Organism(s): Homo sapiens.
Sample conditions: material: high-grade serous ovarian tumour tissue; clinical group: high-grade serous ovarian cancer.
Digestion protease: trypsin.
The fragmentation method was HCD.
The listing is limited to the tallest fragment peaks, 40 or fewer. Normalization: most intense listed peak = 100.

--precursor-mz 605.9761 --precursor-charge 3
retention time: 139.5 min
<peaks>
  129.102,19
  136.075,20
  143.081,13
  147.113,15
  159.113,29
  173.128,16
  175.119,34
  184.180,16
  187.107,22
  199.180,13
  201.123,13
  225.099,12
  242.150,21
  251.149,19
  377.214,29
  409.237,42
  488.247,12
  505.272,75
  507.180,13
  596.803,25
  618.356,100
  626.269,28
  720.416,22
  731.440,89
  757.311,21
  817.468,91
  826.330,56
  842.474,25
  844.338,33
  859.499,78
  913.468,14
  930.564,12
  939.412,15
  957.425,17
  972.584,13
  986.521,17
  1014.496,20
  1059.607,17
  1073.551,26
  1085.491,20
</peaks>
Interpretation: LHSC[+57.0215]QMSIQLLQTTR (confidence 99%)
PTMs: carbamidomethylation on C4 | Molecular formula: C75H130N24O24S2 | Error: -3.7 ppm | Explained intensity: 63% | Protein: Transcription elongation factor A protein 3 (TCEA3, O75764) | Order taken from the database: L1-H2, S3-Q5
Assignments:
* 175.119 = y1
* 377.214 = y3
* 505.272 = y4
* 618.356 = y5
* 731.440 = y6
* 859.499 = y7
* 972.584 = y8
* 1059.607 = y9
* 251.149 = b2
* 626.269 = b5
* 757.311 = b6
* 844.338 = b7
* 957.425 = b8
* 1085.491 = b9
* 488.247 = y4-NH3
* 842.474 = y7-NH3
* 826.330 = b7-H2O
* 939.412 = b8-H2O
* 173.128 = SI-CO internal
* 201.123 = SI internal
* 225.099 = HS internal
* 242.150 = IQ internal